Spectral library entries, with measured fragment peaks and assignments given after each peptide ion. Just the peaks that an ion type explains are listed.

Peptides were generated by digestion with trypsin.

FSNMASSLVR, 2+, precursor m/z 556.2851
{331.14, 13} [b3-H2O]
{474.31, 13} [y4]
{561.34, 57} [y5]
{614.37, 14} [y6-H2O]
{632.37, 39} [y6]
{763.41, 100} [y7]
{877.45, 85} [y8]
{947.47, 26} [y9-NH3]
{964.48, 55} [y9]
Assignment confidence: 99%

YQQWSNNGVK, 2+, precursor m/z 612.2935
{292.13, 14} [b2]
{403.17, 3} [b3-NH3]
{417.25, 7} [y4]
{521.76, 8} [y9-H2O²⁺]
{531.30, 6} [y5]
{601.30, 10} [y6-NH3]
{618.32, 40} [y6]
{804.40, 100} [y7]
{914.45, 8} [y8-H2O]
{915.43, 50} [y8-NH3]
{932.46, 72} [y8]
{1043.48, 18} [y9-NH3]
{1044.49, 21} [y9-NH3 isotope]
Assignment confidence: 99%

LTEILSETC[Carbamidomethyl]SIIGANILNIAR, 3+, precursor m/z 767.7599
{473.29, 9} [y4]
{586.37, 12} [y5]
{639.37, 6} [b6-H2O]
{657.37, 10} [b6]
{699.46, 8} [y6]
{813.49, 12} [y7]
{867.52, 9} [y8-NH3]
{884.54, 9} [y8]
{924.54, 15} [y9-NH3]
{941.55, 100} [y9]
{1047.50, 6} [b9]
{1048.50, 7} [b9 isotope]
{1049.50, 9} [b9 2nd isotope]
{1054.65, 2} [y10]
{1116.51, 6} [b10-H2O]
{1167.71, 8} [y11]
Assignment confidence: 99%